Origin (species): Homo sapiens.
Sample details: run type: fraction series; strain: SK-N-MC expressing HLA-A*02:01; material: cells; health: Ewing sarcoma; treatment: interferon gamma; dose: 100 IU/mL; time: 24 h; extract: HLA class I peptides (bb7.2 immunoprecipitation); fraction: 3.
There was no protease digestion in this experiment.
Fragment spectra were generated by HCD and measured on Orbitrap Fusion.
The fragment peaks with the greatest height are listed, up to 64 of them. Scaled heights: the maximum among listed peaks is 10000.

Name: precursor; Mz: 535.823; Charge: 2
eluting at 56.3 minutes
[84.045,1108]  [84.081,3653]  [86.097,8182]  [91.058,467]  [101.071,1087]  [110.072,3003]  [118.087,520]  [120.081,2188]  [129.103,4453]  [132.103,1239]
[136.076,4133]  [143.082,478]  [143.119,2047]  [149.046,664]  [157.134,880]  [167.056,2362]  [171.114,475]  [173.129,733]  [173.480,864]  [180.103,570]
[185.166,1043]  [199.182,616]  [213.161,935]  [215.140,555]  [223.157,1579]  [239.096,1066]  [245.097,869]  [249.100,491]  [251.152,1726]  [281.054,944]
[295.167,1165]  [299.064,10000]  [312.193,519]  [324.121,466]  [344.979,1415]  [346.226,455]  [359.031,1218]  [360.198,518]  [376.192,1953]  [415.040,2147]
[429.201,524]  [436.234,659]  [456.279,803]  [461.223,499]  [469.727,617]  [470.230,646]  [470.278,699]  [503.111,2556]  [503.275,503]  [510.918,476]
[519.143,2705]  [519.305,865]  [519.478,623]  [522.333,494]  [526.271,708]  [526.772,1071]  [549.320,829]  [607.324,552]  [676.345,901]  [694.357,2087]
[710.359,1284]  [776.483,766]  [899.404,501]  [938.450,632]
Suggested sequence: GLQHIKVYL [very high]
Modified residues: none | Monoisotopic mass: 1069.6284 Da | Cleavages seen: 5 of 8 | From protein: CDP-diacylglycerol--glycerol-3-phosphate 3-phosphatidyltransferase, mitochondrial (PGS1, Q32NB8) | Observed mass: 1069.631 Da | Order not fixed by the main ion series: G1-L2, Q3-H4, K6-V7
Annotated peaks:
m/z 84.045: Imm-Q-NH3
m/z 84.081: Imm-K-NH3
m/z 86.097: Imm-L/I
m/z 101.071: Imm-Q
m/z 110.072: Imm-H
m/z 132.103: y1
m/z 136.076: Imm-Y
m/z 143.119: a2
m/z 171.114: b2
m/z 295.167: y2
m/z 436.234: b4
m/z 470.278: b8++
m/z 522.333: y4
m/z 549.320: b5
m/z 776.483: b7
Another precursor seems to contribute: HLLNESPM(+15.99)L, charge 2, m/z 535.27; its peaks: b2 251.152, y3 376.192, b5 607.324, b6 694.357, b8 938.450